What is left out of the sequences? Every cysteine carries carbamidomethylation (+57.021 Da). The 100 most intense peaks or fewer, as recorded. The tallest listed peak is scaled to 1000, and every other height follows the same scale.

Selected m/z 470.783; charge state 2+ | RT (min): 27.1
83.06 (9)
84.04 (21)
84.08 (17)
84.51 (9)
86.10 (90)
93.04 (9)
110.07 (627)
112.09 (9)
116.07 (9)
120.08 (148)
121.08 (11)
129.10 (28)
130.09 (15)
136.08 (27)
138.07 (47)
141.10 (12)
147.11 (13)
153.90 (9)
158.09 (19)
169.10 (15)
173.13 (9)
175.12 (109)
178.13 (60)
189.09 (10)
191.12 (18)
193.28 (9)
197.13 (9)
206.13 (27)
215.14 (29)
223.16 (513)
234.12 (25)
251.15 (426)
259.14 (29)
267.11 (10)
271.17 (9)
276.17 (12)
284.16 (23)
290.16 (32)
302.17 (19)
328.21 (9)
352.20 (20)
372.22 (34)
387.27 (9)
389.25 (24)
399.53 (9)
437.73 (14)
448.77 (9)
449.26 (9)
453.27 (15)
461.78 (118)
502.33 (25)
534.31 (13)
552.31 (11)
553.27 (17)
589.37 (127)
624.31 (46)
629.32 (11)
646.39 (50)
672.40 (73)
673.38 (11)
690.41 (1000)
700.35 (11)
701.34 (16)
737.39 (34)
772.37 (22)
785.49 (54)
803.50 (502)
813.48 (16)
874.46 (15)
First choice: HLTSILTR (very strong)
Modifications: none
Monoisotopic mass: 939.5502 Da
Share of listed intensity explained: 81%
Bond coverage: 7 of 7
Measured neutral mass: 939.551 Da
Order not shown by the fragments: none
Explained peaks:
| m/z | ion |
|---|---|
| 690.41 | y6 |
| 110.07 | immonium H |
| 223.16 | a2 |
| 803.50 | y7 |
| 251.15 | b2 |
| 589.37 | y5 |
| 461.78 | precursor-H2O^2 |
| 175.12 | y1 |
| 86.10 | immonium L/I |
| 672.40 | y6-H2O |
| 785.49 | y7-H2O |
| 372.22 | y3-NH3 |
| 215.14 | int(LT) |
| 259.14 | y2-NH3 |
| 502.33 | y4 |
| 389.25 | y3 |
| 284.16 | int(LTS-H2O) |
| 352.20 | b3 |
| 302.17 | int(LTS) |
| 158.09 | y1-NH3 |
| 276.17 | y2 |
| 673.38 | y6-NH3 |
| 552.31 | b5 |
| 189.09 | int(TS) |
| 197.13 | int(LT-H2O) |
| 112.09 | immonium R-NH3 |
Probably mixed in: FASTEHLASYQR, charge 3, m/z 470.56; its peaks: y4 553.27, y5 624.31, y6 737.39, y7 874.46

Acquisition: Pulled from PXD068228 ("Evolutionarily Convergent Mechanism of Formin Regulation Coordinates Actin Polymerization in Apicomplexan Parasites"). The origin of the sample is Toxoplasma gondii ME49. Sample conditions: strain: ME49; extract: in-gel tryptic digest. Digestion protease: trypsin. Measurements were performed with Orbitrap Eclipse as the instrument.